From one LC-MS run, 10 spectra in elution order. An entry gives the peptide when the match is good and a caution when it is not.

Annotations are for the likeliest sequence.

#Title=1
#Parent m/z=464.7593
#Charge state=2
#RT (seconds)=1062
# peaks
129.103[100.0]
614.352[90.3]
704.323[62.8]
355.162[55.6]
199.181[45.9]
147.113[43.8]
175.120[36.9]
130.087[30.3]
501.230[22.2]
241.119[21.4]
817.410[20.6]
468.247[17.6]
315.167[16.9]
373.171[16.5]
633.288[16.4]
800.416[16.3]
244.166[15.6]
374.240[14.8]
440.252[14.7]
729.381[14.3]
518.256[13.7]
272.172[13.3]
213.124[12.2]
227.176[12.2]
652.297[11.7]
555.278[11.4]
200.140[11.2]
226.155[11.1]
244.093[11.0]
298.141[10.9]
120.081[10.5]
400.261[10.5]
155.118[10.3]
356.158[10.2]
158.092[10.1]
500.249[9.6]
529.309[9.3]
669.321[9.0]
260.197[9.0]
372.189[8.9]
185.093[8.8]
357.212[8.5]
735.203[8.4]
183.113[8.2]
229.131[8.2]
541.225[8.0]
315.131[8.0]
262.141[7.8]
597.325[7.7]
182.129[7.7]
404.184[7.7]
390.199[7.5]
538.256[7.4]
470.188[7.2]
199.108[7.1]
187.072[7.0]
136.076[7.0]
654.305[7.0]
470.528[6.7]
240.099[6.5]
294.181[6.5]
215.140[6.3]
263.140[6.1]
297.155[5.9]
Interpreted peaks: {"147.113": "y1 +K", "260.197": "y2 +I", "374.240": "y3 +N", "614.352": "y5 +PE[Methyl]", "729.381": "y6 +D", "800.416": "y7 +A", "200.140": "b2 +KA", "315.167": "b3 +D", "555.278": "b5 +PE[Methyl]", "669.321": "b6 +N", "129.103": "y1-H2O", "130.087": "y1-NH3", "357.212": "y3-NH3", "597.325": "y5-NH3", "182.129": "b2-H2O", "183.113": "b2-NH3", "297.155": "b3-H2O", "298.141": "b3-NH3", "538.256": "b5-NH3", "652.297": "b6-NH3", "355.162": "internal PE[Methyl]N", "468.247": "internal PE[Methyl]NI", "470.188": "internal DPE[Methyl]N"}
Call: KADPE[Methyl]NIK
Confidence in the match: strong
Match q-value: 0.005
Species: Homo sapiens

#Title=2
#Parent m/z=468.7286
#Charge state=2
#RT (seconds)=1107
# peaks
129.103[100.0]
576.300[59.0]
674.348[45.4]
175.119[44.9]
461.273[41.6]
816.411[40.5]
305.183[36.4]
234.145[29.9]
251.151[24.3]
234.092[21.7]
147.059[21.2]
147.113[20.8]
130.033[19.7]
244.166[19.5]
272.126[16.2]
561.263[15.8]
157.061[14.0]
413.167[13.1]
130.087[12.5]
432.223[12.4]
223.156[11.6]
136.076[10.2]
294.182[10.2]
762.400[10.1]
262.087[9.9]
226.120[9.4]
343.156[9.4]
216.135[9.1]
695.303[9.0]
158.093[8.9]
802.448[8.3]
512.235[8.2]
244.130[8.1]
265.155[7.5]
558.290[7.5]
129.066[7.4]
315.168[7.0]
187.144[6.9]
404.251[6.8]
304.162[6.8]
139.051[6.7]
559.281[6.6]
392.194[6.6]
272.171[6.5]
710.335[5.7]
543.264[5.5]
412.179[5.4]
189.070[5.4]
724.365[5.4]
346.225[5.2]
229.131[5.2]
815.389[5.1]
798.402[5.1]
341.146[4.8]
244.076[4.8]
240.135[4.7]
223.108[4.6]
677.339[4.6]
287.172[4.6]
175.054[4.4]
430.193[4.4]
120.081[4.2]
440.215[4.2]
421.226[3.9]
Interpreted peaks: {"147.113": "y1 +K", "234.145": "y2 +S", "305.183": "y3 +A", "404.251": "y4 +V", "461.273": "y5 +G", "576.300": "y6 +N[+0.9840]", "762.400": "y8 +SV", "262.087": "b2 +C[+71.0371]S", "129.103": "y1-H2O", "130.087": "y1-NH3", "216.135": "y2-H2O", "287.172": "y3-H2O", "558.290": "y6-H2O", "244.076": "b2-H2O", "147.059": "a1", "234.092": "a2", "272.126": "internal VN[+0.9840]G", "315.168": "internal GVAS"}
Call: C[+71.0371]SVN[+0.9840]GVASK
Confidence in the match: strong
Species: Homo sapiens

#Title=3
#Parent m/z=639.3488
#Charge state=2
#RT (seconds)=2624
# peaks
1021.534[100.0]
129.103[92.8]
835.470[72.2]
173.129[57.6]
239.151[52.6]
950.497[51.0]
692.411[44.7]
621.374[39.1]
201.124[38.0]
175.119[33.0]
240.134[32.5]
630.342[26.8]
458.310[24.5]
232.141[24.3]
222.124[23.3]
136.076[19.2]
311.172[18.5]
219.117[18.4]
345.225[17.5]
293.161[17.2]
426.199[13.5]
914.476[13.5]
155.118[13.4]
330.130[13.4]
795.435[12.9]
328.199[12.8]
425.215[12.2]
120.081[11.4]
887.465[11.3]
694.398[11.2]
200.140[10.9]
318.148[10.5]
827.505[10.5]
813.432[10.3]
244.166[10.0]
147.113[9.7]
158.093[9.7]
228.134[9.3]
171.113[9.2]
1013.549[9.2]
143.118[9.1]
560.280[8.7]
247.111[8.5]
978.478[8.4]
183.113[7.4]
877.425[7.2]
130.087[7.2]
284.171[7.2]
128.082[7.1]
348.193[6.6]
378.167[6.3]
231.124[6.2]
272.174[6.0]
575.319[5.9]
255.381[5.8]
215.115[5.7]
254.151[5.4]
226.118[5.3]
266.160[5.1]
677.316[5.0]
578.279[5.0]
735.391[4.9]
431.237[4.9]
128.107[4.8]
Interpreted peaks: {"175.119": "y1 +R", "232.141": "y2 +G", "345.225": "y3 +I", "458.310": "y4 +L", "621.374": "y5 +Y", "692.411": "y6 +A", "835.470": "y7 +E[Methyl]", "950.497": "y8 +D", "1021.534": "y9 +A", "575.319": "y10 2+ +K", "328.199": "b3 +QKA", "158.093": "y1-NH3", "215.115": "y2-NH3", "239.151": "b2-H2O", "240.134": "b2-NH3", "311.172": "b3-NH3", "425.215": "b4-H2O", "426.199": "b4-NH3", "630.342": "p-H2O 2+", "143.118": "internal IG-CO", "171.113": "internal IG", "200.140": "internal KA", "330.130": "internal ADE[Methyl]", "348.193": "internal AYL", "378.167": "internal E[Methyl]AY", "136.076": "imm. Y"}
Call: QKADE[Methyl]AYLIGR
Confidence in the match: strong
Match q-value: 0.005
Species: Homo sapiens

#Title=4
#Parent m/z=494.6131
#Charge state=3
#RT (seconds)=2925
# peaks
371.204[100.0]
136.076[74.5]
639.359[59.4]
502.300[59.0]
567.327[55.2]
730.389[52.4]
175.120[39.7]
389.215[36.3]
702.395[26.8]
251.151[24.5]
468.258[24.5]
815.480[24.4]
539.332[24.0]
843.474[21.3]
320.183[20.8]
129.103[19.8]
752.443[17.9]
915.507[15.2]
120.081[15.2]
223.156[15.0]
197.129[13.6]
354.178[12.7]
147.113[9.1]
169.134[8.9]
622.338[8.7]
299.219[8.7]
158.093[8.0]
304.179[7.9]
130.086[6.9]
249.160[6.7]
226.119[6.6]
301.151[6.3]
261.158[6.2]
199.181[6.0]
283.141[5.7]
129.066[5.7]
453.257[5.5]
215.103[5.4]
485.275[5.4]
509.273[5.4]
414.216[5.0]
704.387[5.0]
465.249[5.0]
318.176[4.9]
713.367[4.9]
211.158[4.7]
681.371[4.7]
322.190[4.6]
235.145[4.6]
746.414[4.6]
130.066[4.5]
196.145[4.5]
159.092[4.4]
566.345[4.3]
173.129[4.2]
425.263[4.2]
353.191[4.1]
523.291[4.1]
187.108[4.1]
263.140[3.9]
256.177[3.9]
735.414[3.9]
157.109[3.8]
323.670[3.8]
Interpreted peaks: {"175.120": "y1 +R", "318.176": "y2 +E[Methyl]", "389.215": "y3 +A", "502.300": "y4 +L", "639.359": "y5 +H", "320.183": "y5 2+", "752.443": "y6 +I", "915.507": "y7 +Y", "256.177": "b2 +RV", "371.204": "b3 +D", "468.258": "b4 +P", "567.327": "b5 +V", "730.389": "b6 +Y", "843.474": "b7 +I", "157.109": "y1-H2O", "158.093": "y1-NH3", "301.151": "y2-NH3", "485.275": "y4-NH3", "622.338": "y5-NH3", "735.414": "y6-NH3", "353.191": "b3-H2O", "354.178": "b3-NH3", "226.119": "b4-NH3 2+", "713.367": "b6-NH3", "539.332": "a5", "702.395": "a6", "815.480": "a7", "169.134": "internal PV-CO", "187.108": "internal VD-CO", "197.129": "internal PV", "215.103": "internal VD", "223.156": "internal IH-CO", "235.145": "internal VY-CO", "251.151": "internal IH", "263.140": "internal VY", "322.190": "internal HLA", "414.216": "internal YIH", "465.249": "internal HLAE[Methyl]", "136.076": "imm. Y"}
Call: RVDPVYIHLAE[Methyl]R
Confidence in the match: strong
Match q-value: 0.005
Species: Homo sapiens

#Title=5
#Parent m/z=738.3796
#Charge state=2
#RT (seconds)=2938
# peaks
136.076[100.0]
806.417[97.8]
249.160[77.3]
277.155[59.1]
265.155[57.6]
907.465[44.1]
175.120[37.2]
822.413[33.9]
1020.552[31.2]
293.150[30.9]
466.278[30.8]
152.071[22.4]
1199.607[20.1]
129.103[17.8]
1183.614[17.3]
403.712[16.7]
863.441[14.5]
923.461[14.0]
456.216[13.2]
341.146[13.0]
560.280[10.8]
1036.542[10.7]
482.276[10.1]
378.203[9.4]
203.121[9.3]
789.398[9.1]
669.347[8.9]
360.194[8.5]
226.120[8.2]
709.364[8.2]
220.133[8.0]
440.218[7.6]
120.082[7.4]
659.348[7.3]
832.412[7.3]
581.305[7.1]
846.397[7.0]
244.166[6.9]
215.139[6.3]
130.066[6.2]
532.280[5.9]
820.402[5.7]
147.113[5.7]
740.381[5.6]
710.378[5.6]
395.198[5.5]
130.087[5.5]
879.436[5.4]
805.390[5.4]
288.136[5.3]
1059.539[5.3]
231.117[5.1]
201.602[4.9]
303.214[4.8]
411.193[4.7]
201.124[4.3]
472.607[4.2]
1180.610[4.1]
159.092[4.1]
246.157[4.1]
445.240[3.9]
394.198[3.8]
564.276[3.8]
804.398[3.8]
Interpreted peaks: no assignments
Call: unknown

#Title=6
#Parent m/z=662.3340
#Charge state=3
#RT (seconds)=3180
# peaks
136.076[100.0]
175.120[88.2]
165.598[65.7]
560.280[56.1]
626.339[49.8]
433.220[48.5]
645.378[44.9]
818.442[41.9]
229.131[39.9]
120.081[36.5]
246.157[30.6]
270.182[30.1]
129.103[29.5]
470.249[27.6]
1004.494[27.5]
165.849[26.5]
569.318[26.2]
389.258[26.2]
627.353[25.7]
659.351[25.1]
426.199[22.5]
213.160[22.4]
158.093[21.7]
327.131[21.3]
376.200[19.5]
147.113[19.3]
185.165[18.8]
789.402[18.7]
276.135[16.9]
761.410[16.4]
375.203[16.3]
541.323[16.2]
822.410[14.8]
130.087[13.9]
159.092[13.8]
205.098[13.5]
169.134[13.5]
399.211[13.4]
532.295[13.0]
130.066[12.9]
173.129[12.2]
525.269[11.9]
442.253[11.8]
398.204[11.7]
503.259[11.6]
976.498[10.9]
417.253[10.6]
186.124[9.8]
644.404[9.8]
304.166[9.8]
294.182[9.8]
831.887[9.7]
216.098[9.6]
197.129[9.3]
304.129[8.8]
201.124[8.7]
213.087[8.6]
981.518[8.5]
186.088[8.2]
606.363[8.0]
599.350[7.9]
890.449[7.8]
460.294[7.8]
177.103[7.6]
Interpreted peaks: {"147.113": "y1 +K", "294.182": "y2 +F", "197.129": "y3 2+ +V", "606.363": "y5 +NV", "818.442": "y7 +PD", "399.211": "b4", "470.249": "b5 +A", "569.318": "b6 +V", "626.339": "b7 +G", "789.402": "b8 +Y", "890.449": "b9 +T", "1004.494": "b10 +N", "129.103": "y1-H2O", "130.087": "y1-NH3", "442.253": "a5", "541.323": "a6", "761.410": "a8", "976.498": "a10", "327.131": "internal PDN", "426.199": "internal PDNV", "525.269": "internal PDNVV", "120.081": "imm. F", "136.076": "imm. Y"}
Call: RGANAVGYTNYPDNVVFK
Confidence in the match: very strong
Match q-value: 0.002
Species: Homo sapiens

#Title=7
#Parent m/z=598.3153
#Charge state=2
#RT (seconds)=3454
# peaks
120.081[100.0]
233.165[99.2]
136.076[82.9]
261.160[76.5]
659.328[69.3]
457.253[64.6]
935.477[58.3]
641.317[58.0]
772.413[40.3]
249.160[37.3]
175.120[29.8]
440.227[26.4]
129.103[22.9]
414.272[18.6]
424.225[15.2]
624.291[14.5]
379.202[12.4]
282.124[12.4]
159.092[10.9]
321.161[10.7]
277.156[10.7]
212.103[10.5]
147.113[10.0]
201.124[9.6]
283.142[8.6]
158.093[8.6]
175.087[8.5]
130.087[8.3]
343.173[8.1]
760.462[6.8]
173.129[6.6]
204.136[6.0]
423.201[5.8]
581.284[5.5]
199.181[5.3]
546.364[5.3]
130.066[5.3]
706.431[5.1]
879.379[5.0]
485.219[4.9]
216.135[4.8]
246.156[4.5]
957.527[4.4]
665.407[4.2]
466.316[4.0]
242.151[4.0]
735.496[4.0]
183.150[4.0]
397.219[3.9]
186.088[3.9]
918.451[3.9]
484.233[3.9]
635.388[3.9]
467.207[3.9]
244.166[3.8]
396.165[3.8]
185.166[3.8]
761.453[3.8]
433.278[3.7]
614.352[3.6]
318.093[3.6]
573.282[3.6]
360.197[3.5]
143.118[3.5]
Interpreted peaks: {"175.120": "y1 +R", "246.156": "y2 +A", "360.197": "y3 +N", "457.253": "y4 +P", "659.328": "y5 +W[Oxidation]", "772.413": "y6 +I", "935.477": "y7 +Y", "261.160": "b2 +FL", "424.225": "b3 +Y", "158.093": "y1-NH3", "343.173": "y3-NH3", "440.227": "y4-NH3", "918.451": "y7-NH3", "233.165": "a2", "186.088": "internal NA", "212.103": "internal PN", "249.160": "internal LY-CO", "277.156": "internal LY", "283.142": "internal PNA", "485.219": "internal W[Oxidation]PNA", "120.081": "imm. F", "136.076": "imm. Y", "159.092": "imm. W"}
Call: FLYIW[Oxidation]PNAR
Confidence in the match: moderate

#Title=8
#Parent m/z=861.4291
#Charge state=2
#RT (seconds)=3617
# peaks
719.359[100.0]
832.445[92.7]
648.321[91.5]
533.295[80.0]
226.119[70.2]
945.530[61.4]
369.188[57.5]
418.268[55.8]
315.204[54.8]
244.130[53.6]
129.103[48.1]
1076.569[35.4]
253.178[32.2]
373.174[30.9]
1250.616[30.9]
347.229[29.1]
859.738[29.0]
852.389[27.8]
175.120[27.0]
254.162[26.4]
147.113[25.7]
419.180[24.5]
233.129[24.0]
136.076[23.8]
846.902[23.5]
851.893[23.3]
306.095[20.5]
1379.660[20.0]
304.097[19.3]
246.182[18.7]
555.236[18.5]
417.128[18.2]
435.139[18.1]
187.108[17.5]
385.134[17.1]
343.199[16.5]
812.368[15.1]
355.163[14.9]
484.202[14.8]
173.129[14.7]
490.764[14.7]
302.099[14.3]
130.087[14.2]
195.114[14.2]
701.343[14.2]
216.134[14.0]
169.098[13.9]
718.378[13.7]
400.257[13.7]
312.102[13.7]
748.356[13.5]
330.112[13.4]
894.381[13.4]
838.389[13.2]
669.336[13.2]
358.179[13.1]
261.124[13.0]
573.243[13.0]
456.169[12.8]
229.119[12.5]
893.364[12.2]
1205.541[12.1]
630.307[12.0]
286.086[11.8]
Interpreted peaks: {"147.113": "y1 +K", "246.182": "y2 +V", "347.229": "y3 +T", "418.268": "y4 +A", "533.295": "y5 +D", "648.321": "y6 +N[+0.9840]", "719.359": "y7 +A", "832.445": "y8 +I", "945.530": "y9 +I", "1076.569": "y10 +M", "1250.616": "y11 +C[+71.0371]", "1379.660": "y12 +E", "187.108": "b2 +VS", "244.130": "b3 +G", "343.199": "b4 +V", "129.103": "y1-H2O", "130.087": "y1-NH3", "400.257": "y4-H2O", "630.307": "y6-H2O", "701.343": "y7-H2O", "169.098": "b2-H2O", "226.119": "b3-H2O", "216.134": "a3", "315.204": "a4", "229.119": "internal VE", "286.086": "internal EC[+71.0371]-H2O", "302.099": "internal AN[+0.9840]D", "304.097": "internal EC[+71.0371]", "306.095": "internal C[+71.0371]M", "373.174": "internal SGVE", "417.128": "internal EC[+71.0371]M-H2O", "419.180": "internal C[+71.0371]MI", "435.139": "internal EC[+71.0371]M"}
Call: VSGVEC[+71.0371]MIIAN[+0.9840]DATVK
Confidence in the match: strong
Species: Homo sapiens

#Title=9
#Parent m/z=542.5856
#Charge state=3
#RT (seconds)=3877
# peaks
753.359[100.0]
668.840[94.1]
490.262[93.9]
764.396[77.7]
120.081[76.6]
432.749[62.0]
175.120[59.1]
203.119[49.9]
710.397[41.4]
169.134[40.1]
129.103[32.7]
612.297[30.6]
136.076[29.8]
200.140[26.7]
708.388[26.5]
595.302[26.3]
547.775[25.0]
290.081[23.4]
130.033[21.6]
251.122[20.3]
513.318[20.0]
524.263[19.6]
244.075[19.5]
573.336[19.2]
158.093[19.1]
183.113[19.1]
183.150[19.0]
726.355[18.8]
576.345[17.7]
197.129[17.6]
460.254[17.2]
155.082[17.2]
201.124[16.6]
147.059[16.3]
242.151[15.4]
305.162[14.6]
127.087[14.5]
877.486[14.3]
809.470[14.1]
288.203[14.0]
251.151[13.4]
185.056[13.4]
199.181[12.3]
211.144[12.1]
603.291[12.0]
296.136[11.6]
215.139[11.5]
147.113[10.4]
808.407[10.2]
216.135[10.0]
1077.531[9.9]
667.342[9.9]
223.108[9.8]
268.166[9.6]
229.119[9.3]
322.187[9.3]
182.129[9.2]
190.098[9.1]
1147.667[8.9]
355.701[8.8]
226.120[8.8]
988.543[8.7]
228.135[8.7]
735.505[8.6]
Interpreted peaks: {"175.120": "y1 +R", "322.187": "y2 +F", "524.263": "y4 +AM", "595.302": "y5 +A", "708.388": "y6 +L", "432.749": "y7 2+ +R", "490.262": "y8 2+ +D", "547.775": "y9 2+ +D", "612.297": "y10 2+ +E", "668.840": "y11 2+ +I", "726.355": "y12 2+ +D", "290.081": "b2 +C[+71.0371]D", "158.093": "y1-NH3", "305.162": "y2-NH3", "603.291": "y10-H2O 2+", "147.059": "a1", "201.124": "internal DI-CO", "229.119": "internal DI", "120.081": "imm. F"}
Call: C[+71.0371]DIEDDRLAAMFR
Confidence in the match: strong
Species: Homo sapiens

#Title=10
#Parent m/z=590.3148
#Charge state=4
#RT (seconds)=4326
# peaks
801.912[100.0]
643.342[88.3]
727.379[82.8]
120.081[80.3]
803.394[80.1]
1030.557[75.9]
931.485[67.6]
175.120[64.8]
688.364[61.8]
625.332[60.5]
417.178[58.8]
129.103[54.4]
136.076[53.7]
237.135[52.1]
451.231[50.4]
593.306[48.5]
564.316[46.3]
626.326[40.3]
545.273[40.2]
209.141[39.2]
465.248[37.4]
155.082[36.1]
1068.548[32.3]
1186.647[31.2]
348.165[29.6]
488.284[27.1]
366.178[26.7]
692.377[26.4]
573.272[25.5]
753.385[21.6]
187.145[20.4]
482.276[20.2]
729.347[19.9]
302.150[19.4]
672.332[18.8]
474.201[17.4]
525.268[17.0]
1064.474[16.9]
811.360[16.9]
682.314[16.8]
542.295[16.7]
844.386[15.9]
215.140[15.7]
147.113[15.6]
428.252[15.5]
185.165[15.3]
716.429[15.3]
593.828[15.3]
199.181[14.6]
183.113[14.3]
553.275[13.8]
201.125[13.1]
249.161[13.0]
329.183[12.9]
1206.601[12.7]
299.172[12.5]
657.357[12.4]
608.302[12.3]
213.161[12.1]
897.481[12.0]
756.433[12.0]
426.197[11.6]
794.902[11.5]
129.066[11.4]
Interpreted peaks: {"175.120": "y1 +R", "488.284": "y4 +E[Methyl]AV", "688.364": "y6 +AE", "803.394": "y7 +D", "931.485": "y8 +K", "1030.557": "y9 +V", "1186.647": "y11 +GV", "593.828": "y11 2+", "753.385": "y14 2+ +GFD", "801.912": "y15 2+ +P", "329.183": "b3 +KAE", "428.252": "b4 +V", "542.295": "b5 +N", "643.342": "b6 +T", "756.433": "b7 +I", "183.113": "b2-NH3", "525.268": "b5-NH3", "625.332": "b6-H2O", "155.082": "internal PG", "187.145": "internal TI-CO", "215.140": "internal TI", "302.150": "internal PGF", "417.178": "internal PGFD", "474.201": "internal PGFDG", "573.272": "internal PGFDGV", "120.081": "imm. F"}
Call: KAEVNTIPGFDGVVKDAEE[Methyl]AVR
Confidence in the match: strong
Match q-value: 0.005
Species: Homo sapiens

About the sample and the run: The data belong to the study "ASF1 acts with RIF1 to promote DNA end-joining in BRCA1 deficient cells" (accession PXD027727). Sample species: Homo sapiens. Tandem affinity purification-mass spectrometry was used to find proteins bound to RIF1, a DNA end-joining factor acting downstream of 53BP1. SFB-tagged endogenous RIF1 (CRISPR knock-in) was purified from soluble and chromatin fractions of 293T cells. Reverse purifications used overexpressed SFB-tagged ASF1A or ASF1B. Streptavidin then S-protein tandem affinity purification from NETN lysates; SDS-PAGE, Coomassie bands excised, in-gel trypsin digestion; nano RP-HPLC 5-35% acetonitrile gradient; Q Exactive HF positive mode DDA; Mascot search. Conditions of this sample: strain: HEK293T; material: cells; genotype: SFB tag knock-in at endogenous RIF1 N-terminus; treatment: bait: SFB-RIF1; extract: soluble fraction, tandem affinity purification. The peptides come from proteins digested with trypsin. Precursors were fragmented using HCD; instrument: Q Exactive HF.